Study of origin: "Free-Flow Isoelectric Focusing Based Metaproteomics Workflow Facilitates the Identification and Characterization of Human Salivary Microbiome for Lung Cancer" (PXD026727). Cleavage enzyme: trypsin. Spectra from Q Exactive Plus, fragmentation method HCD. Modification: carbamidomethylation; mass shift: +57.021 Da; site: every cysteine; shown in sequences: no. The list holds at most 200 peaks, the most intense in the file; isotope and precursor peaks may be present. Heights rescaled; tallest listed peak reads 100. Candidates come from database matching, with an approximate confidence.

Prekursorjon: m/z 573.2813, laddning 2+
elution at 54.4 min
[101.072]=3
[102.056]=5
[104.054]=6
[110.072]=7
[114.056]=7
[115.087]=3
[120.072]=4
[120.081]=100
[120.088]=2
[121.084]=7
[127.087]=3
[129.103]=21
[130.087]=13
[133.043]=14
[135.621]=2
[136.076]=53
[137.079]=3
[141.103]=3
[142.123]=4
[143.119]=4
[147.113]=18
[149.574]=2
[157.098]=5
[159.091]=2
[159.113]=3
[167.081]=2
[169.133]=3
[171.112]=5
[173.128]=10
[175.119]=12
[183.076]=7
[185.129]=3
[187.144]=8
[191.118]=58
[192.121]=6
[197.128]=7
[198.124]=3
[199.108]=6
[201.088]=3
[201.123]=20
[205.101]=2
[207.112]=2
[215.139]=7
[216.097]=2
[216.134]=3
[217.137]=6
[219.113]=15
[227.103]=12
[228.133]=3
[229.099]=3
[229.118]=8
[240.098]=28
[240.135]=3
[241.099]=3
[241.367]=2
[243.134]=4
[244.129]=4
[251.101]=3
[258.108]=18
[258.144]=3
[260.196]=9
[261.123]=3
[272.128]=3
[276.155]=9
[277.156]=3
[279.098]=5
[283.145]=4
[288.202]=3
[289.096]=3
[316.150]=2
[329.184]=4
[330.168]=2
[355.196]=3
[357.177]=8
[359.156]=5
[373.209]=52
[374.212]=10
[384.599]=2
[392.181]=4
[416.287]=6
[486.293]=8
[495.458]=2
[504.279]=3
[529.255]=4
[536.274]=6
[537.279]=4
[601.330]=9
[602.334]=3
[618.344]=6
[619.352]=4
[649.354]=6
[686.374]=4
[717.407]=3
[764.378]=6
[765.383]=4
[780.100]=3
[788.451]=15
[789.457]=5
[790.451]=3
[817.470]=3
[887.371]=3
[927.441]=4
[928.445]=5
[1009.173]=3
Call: AFYDIYPEK
Conf.: 99%
Modified residues: none; Mass error: +3.5 ppm; Explained intensity: 57%; Bonds covered: 7 of 8; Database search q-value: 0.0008; Residues the ladder does not order: A1-F2
Peak annotations:
immonium E: 102.056
immonium F: 120.081
immonium F 13C: 121.084
y1-H2O: 129.103
y1-NH3: 130.087
immonium Y: 136.076
immonium Y 13C: 137.079
y1: 147.113
a2: 191.118
a2 13C: 192.121
internal-PE-CO: 199.108
internal-DI-CO: 201.123
b2: 219.113
internal-PE: 227.103
internal-DI: 229.118
internal-YD-CO: 251.101
y2-H2O: 258.144
internal-YP: 261.123
y2: 276.155
internal-IY: 277.156
internal-YD: 279.098
y3-H2O: 355.196
y3: 373.209
internal-IYP: 374.212
internal-YDI: 392.181
y8-NH3^2: 529.255
y4: 536.274
y4 13C: 537.279
y5: 649.354
y6: 764.378
y6 13C: 765.383
y7: 927.441